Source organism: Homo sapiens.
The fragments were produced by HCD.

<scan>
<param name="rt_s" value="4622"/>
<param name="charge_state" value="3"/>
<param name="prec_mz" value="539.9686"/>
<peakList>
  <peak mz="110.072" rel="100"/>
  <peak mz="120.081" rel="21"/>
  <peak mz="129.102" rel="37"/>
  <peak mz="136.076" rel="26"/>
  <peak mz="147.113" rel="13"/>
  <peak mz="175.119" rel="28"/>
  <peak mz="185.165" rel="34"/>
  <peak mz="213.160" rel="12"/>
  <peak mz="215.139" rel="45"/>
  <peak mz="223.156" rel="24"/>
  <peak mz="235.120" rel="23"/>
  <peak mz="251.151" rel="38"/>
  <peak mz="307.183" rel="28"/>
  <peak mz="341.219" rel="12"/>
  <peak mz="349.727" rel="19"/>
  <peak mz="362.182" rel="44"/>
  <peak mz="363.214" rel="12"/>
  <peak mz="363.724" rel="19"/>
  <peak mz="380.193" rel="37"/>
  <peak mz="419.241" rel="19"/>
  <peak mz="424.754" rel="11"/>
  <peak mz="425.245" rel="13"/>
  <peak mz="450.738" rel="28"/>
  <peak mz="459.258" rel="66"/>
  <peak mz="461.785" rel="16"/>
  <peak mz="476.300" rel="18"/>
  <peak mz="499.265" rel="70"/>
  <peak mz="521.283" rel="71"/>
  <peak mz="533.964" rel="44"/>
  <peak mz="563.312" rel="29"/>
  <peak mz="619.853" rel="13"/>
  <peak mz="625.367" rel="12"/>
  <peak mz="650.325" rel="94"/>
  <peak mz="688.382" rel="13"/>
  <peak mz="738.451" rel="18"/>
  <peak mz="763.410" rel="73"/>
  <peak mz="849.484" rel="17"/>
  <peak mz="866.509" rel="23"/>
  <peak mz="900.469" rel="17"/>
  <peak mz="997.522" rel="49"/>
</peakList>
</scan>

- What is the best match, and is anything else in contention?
  ELHLKPHLEGAAFR (99%)

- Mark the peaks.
  110.072 = immonium H, 120.081 = immonium F, 175.119 = y1, 215.139 = a2, 223.156 = internal LH-CO, 235.120 = internal PH, 251.151 = internal LH, 362.182 = b3-H2O, 363.214 = internal KPH, 380.193 = b3, 419.241 = b7-H2O++, 450.738 = y8++, 459.258 = y12+++, 476.300 = internal HLKP, 499.265 = y9++, 521.283 = y5, 533.964 = prec-H2O+++, 563.312 = y10++, 619.853 = y11++, 650.325 = y6, 688.382 = y12++, 763.410 = y7, 900.469 = y8, 997.522 = y9